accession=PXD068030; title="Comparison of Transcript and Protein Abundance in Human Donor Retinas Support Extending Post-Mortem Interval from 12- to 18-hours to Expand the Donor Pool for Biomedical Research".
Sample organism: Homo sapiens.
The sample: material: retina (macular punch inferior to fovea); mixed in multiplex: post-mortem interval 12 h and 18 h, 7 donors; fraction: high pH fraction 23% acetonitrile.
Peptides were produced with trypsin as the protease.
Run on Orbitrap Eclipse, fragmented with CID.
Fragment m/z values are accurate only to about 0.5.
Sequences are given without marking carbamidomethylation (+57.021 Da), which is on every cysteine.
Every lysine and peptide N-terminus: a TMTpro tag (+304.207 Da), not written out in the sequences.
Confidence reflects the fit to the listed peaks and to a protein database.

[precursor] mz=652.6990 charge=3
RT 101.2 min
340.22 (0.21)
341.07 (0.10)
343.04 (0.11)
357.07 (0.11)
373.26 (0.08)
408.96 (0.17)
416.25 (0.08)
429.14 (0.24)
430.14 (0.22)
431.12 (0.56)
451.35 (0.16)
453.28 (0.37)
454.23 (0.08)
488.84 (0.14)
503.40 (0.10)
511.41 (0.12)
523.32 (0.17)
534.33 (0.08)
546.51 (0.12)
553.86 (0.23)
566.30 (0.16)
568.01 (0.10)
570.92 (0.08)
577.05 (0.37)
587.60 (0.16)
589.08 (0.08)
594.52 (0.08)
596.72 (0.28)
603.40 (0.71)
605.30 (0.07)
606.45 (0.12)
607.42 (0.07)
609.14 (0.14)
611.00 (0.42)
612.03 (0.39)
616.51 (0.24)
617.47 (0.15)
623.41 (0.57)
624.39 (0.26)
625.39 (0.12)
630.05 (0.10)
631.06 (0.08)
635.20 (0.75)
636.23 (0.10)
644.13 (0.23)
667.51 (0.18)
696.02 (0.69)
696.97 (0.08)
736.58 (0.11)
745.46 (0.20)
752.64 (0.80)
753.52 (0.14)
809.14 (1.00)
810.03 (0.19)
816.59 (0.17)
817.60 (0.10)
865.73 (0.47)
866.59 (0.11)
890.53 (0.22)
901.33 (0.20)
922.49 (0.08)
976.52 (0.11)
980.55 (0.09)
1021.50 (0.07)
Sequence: VVIEACDELGIILAH, probability 0.99
PTMs: only the fixed ones; Elemental formula: C81[13C]7H147N19[15N]2O26S; Matched intensity: 49%; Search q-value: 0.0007; From protein: Bifunctional purine biosynthesis protein ATIC (ATIC, P31939); Position in protein: 570-584; Species: Homo sapiens; Peptide ends: one end was not made by the enzyme
Peak identities:
340.22 (0.21) [y3]
341.07 (0.10) [unassigned]
343.04 (0.11) [unassigned]
357.07 (0.11) [unassigned]
373.26 (0.08) [b4 2+]
408.96 (0.17) [unassigned]
416.25 (0.08) [unassigned]
429.14 (0.24) [unassigned]
430.14 (0.22) [unassigned]
431.12 (0.56) [unassigned]
451.35 (0.16) [unassigned]
453.28 (0.37) [y4]
454.23 (0.08) [y4 M+1]
488.84 (0.14) [unassigned]
503.40 (0.10) [b2]
511.41 (0.12) [unassigned]
523.32 (0.17) [unassigned]
534.33 (0.08) [unassigned]
546.51 (0.12) [b7 2+]
553.86 (0.23) [unassigned]
566.30 (0.16) [y5]
568.01 (0.10) [unassigned]
570.92 (0.08) [y10 2+]
577.05 (0.37) [unassigned]
587.60 (0.16) [unassigned]
589.08 (0.08) [unassigned]
594.52 (0.08) [unassigned]
596.72 (0.28) [unassigned]
603.40 (0.71) [unassigned]
605.30 (0.07) [y6-H2O]
606.45 (0.12) [y11 2+]
607.42 (0.07) [unassigned]
609.14 (0.14) [unassigned]
611.00 (0.42) [b8 2+]
612.03 (0.39) [unassigned]
616.51 (0.24) [b3]
617.47 (0.15) [unassigned]
623.41 (0.57) [y6]
624.39 (0.26) [y6 M+1]
625.39 (0.12) [unassigned]
630.05 (0.10) [unassigned]
631.06 (0.08) [unassigned]
635.20 (0.75) [unassigned]
636.23 (0.10) [unassigned]
644.13 (0.23) [unassigned]
667.51 (0.18) [b9 2+]
696.02 (0.69) [b10 2+]
696.97 (0.08) [unassigned]
736.58 (0.11) [y7]
745.46 (0.20) [b4]
752.64 (0.80) [b11 2+]
753.52 (0.14) [unassigned]
809.14 (1.00) [b12 2+]
810.03 (0.19) [unassigned]
816.59 (0.17) [b5]
817.60 (0.10) [b5 M+1]
865.73 (0.47) [b13 2+]
866.59 (0.11) [unassigned]
890.53 (0.22) [unassigned]
901.33 (0.20) [b14 2+]
922.49 (0.08) [unassigned]
976.52 (0.11) [b6]
980.55 (0.09) [y9]
1021.50 (0.07) [unassigned]